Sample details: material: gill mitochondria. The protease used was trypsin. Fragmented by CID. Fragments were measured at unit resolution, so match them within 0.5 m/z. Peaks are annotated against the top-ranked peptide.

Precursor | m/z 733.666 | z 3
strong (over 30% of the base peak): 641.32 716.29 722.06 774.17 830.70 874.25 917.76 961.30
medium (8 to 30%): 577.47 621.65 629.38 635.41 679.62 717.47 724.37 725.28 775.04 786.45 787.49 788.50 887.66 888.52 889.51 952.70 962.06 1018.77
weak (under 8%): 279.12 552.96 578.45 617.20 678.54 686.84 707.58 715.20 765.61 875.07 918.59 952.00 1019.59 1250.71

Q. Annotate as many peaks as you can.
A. 552.96 -> y9 2+, 621.65 -> y10 2+ +H, 686.84 -> y11 2+ +M, 774.17 -> y13 2+ +SS, 830.70 -> y14 2+ +I, 874.25 -> y15 2+ +S, 917.76 -> y16 2+ +S, 961.30 -> y17 2+ +S, 641.32 -> y17 3+, 1018.77 -> y18 2+ +D, 279.12 -> b2 +YD, 952.00 -> y17-H2O 2+

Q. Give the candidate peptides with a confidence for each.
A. YDSSSISSMHSYHSLQNQK - 99%

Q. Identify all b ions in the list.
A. b2.